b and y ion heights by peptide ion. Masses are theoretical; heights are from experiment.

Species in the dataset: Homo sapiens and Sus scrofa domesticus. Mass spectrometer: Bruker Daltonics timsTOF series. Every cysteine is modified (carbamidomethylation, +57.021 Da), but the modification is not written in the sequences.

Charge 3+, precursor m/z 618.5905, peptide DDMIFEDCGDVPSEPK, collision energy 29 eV
(1198.403 0.506) "b10" | (1103.467 0.422) "y10" |
(988.440 0.603) "y9" | (828.410 0.470) "y8" |
(771.388 0.542) "y7" | (751.297 0.518) "b6" |
(656.361 0.277) "y6" | (557.293 0.614) "y5" |
(494.724 1.000) "y9++" | (475.186 0.650) "b4" |
(460.240 0.976) "y4" | (362.102 0.133) "b3" |
(279.150 0.289) "y5++"

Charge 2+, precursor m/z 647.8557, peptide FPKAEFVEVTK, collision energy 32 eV
(1050.583 0.644) "y9" | (1047.551 0.483) "b9" |
(948.483 0.632) "b8" | (922.488 0.529) "y8" |
(851.451 0.563) "y7" | (819.440 0.736) "b7" |
(722.408 1.000) "y6" | (575.340 0.793) "y5" |
(444.261 0.103) "b4" | (373.223 0.506) "b3" |
(245.128 0.816) "b2"

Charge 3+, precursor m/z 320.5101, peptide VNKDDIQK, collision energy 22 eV
(746.404 0.438) "y6" | (618.309 1.000) "y5" |
(572.267 0.373) "b5" | (503.282 0.481) "y4" |
(457.241 0.341) "b4" | (430.727 0.524) "y7++" |
(388.255 0.481) "y3" | (373.706 0.411) "y6++" |
(275.171 0.341) "y2"